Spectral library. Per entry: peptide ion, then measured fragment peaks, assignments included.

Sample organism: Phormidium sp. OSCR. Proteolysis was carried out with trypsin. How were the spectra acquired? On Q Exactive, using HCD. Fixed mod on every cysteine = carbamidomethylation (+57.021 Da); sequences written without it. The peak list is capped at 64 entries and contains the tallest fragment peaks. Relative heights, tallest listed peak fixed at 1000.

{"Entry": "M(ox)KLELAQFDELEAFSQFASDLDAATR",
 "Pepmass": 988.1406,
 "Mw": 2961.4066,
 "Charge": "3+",
 "peaks": [[219.119,54],[245.081,65],[247.115,63],[276.141,39,"b2"],[276.171,51],[289.161,102],[330.153,42],[344.125,45],[347.205,50,"y3"],[348.157,47,"EAF internal"],[401.146,37],[402.245,86],[418.240,139,"y4"],[473.169,39],[493.210,39],[520.217,38],[531.287,242],[533.267,72,"y5"],[611.293,54,"b10^2"],[619.291,52],[631.346,48,"b5"],[637.311,45],[646.315,310],[687.273,43],[702.392,48,"b6"],[732.357,38,"b12^2"],[745.275,50],[750.326,38],[759.398,165],[761.383,93,"y7"],[766.322,59],[767.875,40,"b13^2"],[768.343,61],[784.329,82],[798.295,43],[816.422,1000],[819.411,40],[830.442,50,"b7"],[841.356,42],[848.407,268,"y8"],[865.392,73],[867.406,64],[883.402,170],[887.455,878],[919.445,351,"y9"],[936.427,38],[954.437,91],[979.368,38],[986.524,477],[1066.513,295,"y10"],[1068.490,40],[1099.608,228],[1177.545,51,"y11-17"],[1194.570,92,"y11"],[1208.539,39],[1221.582,50,"b10"],[1262.672,117],[1281.603,206,"y12"],[1391.719,39],[1428.669,98,"y13"],[1499.707,50,"y14"],[1506.738,47,"a13"],[1534.745,39,"b13"],[1699.714,38]]}
Confidence: 99%

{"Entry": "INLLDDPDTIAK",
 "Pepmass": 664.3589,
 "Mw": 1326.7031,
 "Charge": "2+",
 "peaks": [[101.071,171],[102.055,56],[120.081,205],[129.102,121,"y1-18"],[130.086,47,"y1-17"],[136.076,393],[143.118,44],[147.113,67,"y1"],[157.134,55,"IA-28 internal"],[173.129,61],[175.119,234],[183.113,147],[183.149,54],[185.129,53,"IA internal"],[199.181,97,"LL-28 internal"],[200.139,221,"a2"],[201.123,83,"y2-17"],[211.108,157,"b2-17"],[215.138,55,"TI internal"],[218.150,65,"y2"],[227.175,46,"LL internal"],[228.134,1000,"b2"],[235.108,56],[235.144,133],[237.123,193],[245.113,143],[246.155,40],[263.102,105],[263.138,45],[265.118,59],[276.167,84],[287.134,44],[290.145,83],[296.196,94],[314.135,49,"PDT internal"],[322.139,112],[331.235,48,"y3"],[334.140,72],[341.218,316,"b3"],[409.281,117],[432.282,74,"y4"],[606.298,42],[644.361,441,"y6"],[646.325,39],[658.812,43],[716.326,40],[719.386,51],[735.324,52],[759.389,128,"y7"],[772.870,67],[806.357,48],[840.475,45],[841.489,86],[874.412,378,"y8"],[893.398,97],[915.480,41],[945.520,60],[968.556,48],[969.536,69],[987.496,288,"y9"],[1040.581,72],[1063.504,65],[1100.580,174,"y10"],[1214.610,42]]}
Confidence: 99%

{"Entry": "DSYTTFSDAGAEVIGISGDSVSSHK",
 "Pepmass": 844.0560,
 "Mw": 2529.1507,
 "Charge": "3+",
 "peaks": [[175.071,72,"a2"],[175.119,134],[185.092,123],[185.128,38],[201.124,143,"IS internal"],[203.067,113,"b2"],[221.129,56],[223.107,66],[226.117,45],[237.123,80,"YT-28 internal"],[247.107,59,"YT-18 internal"],[258.109,67,"GAE internal"],[258.145,230,"GIS internal"],[265.118,106,"YT internal"],[284.170,71,"y2"],[313.187,69],[320.124,77],[329.218,108],[334.139,38],[348.119,327,"b3-18"],[357.176,57,"GAEV internal"],[366.129,87,"b3"],[371.198,63],[449.167,130,"b4-18"],[458.238,149,"y4"],[467.177,138,"b4"],[531.208,77],[532.203,163],[550.212,175,"b5-18"],[593.806,61,"y12^2"],[630.277,74],[644.335,148,"y6"],[665.358,84],[678.270,59],[679.274,79],[743.361,69],[759.351,66],[777.336,62],[789.432,59],[807.410,63,"y17^2"],[812.820,86],[816.384,276,"y8"],[826.397,73],[827.391,148],[885.417,69],[903.416,680,"y9"],[908.438,131,"y19^2"],[981.977,169,"y20^2"],[1016.498,159,"y10"],[1032.494,127,"y21^2"],[1055.506,69,"y11-18"],[1073.520,1000,"y11"],[1083.017,87,"y22^2"],[1100.064,62],[1133.589,94],[1140.575,73],[1186.606,561,"y12"],[1285.670,187,"y13"],[1302.656,61],[1329.715,170],[1330.724,191],[1414.714,149,"y14"],[1485.751,68,"y15"],[1542.775,106,"y16"]]}
Confidence: 99%

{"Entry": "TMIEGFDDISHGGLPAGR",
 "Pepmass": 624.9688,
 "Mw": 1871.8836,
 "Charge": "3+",
 "peaks": [[101.071,90],[102.055,210,"imm E"],[110.072,76,"imm H"],[113.071,42],[120.081,968,"imm F"],[129.066,41],[129.103,71],[136.076,84],[147.076,46],[147.113,47],[155.082,63],[157.097,557],[159.077,51],[173.092,45],[175.071,47],[175.119,231,"y1"],[177.102,194],[187.071,138],[187.144,190],[199.181,44],[201.087,139],[201.123,41],[205.099,1000,"a2"],[215.139,217],[217.082,43],[217.136,55],[226.082,40],[231.098,44],[233.095,349,"b2"],[243.133,69],[244.092,57],[244.165,68],[245.114,107],[258.108,205],[270.108,46],[288.203,75],[306.144,48],[315.128,71],[334.139,383,"EGF internal"],[345.213,52],[346.180,44,"b3"],[382.712,53,"y8^2"],[400.231,194,"y4"],[405.177,98],[458.309,292],[529.345,449],[540.286,42,"y11^2"],[570.336,72,"y6"],[627.359,228,"y7"],[628.420,342],[699.840,140,"y14^2"],[755.358,58,"y15-18^2"],[757.456,282],[764.425,109],[764.867,63],[765.406,49],[802.471,77],[820.905,64,"y16^2"],[826.472,45],[844.488,657],[851.448,193,"y9"],[915.525,374],[1044.571,89],[1101.586,136]]}
Confidence: 99%